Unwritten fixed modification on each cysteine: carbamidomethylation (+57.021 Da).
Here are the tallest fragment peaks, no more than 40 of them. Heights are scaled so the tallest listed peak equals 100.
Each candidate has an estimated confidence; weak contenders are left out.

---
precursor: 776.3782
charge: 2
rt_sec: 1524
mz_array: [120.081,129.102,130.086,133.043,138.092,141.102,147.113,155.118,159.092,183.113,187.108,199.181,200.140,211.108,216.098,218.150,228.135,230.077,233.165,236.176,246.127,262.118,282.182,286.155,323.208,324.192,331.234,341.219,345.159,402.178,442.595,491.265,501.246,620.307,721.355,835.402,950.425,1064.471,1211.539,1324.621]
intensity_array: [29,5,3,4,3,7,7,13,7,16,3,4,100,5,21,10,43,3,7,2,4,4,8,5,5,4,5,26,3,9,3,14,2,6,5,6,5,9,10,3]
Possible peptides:
* NLLFNDNTECLAK (confident)
PTMs: only the fixed ones; Bonds covered: 11 of 12; Protein match: Lactotransferrin (Ltf, P08071); Species: Mus musculus; Residues the ladder does not order: N1-L2
Peaks accounted for: 200.140 is a2; 228.135 is b2; 120.081 is immonium F; 341.219 is b3; 216.098 is internal NT; 491.265 is y4; 218.150 is y2; 1211.539 is y10; 1064.471 is y9; 147.113 is y1; 835.402 is y7; 620.307 is y5; 323.208 is b3-H2O; 331.234 is y3; 211.108 is b2-NH3; 129.102 is y1-H2O; 721.355 is y6; 950.425 is y8; 262.118 is internal FN; 324.192 is b3-NH3; 133.043 is immonium C(cam); 130.086 is y1-NH3; 1324.621 is y11; 230.077 is internal ND; 345.159 is internal CLA

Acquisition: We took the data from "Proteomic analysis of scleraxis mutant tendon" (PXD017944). Sample species: Mus musculus. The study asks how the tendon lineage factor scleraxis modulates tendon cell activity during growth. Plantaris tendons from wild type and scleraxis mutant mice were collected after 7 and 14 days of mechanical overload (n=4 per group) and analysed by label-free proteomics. Conditions of this sample: material: plantaris tendon; genotype: wild type; treatment: mechanical overload; time: 7 days overload; extract: 4 M guanidine-HCl soluble fraction. Digestion protease: trypsin. The measurements were made on Q Exactive.